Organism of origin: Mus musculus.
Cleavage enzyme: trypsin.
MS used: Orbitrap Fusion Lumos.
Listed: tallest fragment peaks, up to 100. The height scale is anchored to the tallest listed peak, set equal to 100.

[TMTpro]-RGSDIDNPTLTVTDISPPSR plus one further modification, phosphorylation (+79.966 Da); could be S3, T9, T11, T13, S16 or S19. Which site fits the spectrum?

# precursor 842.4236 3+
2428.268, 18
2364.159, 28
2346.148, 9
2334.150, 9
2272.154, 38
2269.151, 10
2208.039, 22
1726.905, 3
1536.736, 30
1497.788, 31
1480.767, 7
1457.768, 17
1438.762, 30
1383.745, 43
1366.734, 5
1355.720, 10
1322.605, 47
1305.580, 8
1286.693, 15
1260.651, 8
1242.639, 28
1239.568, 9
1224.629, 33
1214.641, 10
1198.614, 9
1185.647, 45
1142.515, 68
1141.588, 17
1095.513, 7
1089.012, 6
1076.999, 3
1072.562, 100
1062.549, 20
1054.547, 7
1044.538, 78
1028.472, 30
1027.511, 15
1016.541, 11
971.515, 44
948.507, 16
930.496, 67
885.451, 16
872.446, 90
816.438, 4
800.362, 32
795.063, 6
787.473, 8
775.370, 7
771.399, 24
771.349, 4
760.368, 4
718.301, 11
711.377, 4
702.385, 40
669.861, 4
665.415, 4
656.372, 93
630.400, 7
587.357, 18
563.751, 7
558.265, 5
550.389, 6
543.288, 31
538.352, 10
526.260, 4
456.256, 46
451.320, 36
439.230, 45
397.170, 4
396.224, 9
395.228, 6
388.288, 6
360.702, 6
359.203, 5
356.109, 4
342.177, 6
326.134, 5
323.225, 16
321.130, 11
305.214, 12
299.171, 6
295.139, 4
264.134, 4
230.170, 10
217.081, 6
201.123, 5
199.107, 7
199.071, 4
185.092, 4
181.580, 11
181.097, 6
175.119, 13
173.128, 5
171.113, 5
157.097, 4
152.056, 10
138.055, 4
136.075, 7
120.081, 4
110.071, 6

Modification site S3, peptide [TMTpro]-RGS[Phospho]DIDNPTLTVTDISPPSR. Ion evidence (b4 at 800.362, b7 at 1142.515 and y13 at 1383.745) fits S3, not T9. y10 at 1072.562, b7 at 1142.515 and y11 at 1185.647: consistent with S3, not with T11. S3 fits y8 at 872.446, y10 at 1072.562 and b7 at 1142.515; the alternative, T13, fails to.

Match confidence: 0.99
Matched peaks: 157.10 (int(SP-CO)), 171.11 (int(PT-CO)), 173.13 (int(TV-CO)), 175.12 (y1), 181.10 (int(PT-H2O)), 185.09 (int(SP)), 199.07 (int(TD-H2O)), 199.11 (int(PT)), 201.12 (int(TV)), 217.08 (int(TD)), 305.21 (tag ion), 342.18 (y3-NH3), 359.20 (y3), 395.23 (int(ISPP)), 439.23 (y4-NH3), 456.26 (y4), 526.26 (y5-NH3), 543.29 (y5), 587.36 (b3-H3PO4), 656.37 (y6), 702.39 (b4-H3PO4), 771.40 (y7), 800.36 (b4), 872.45 (y8), 930.50 (b6-H3PO4), 971.52 (y9), 1028.47 (b6), 1044.54 (b7-H3PO4), 1054.55 (y10-H2O), 1072.56 (y10), 1141.59 (b8-H3PO4), 1142.52 (b7), 1185.65 (y11), 1239.57 (b8), 1242.64 (b9-H3PO4), 1286.69 (y12), 1322.61 (b9-H2O), 1355.72 (b10-H3PO4), 1383.75 (y13), 1480.77 (y14-NH3), 1497.79 (y14), 1536.74 (b11-H2O)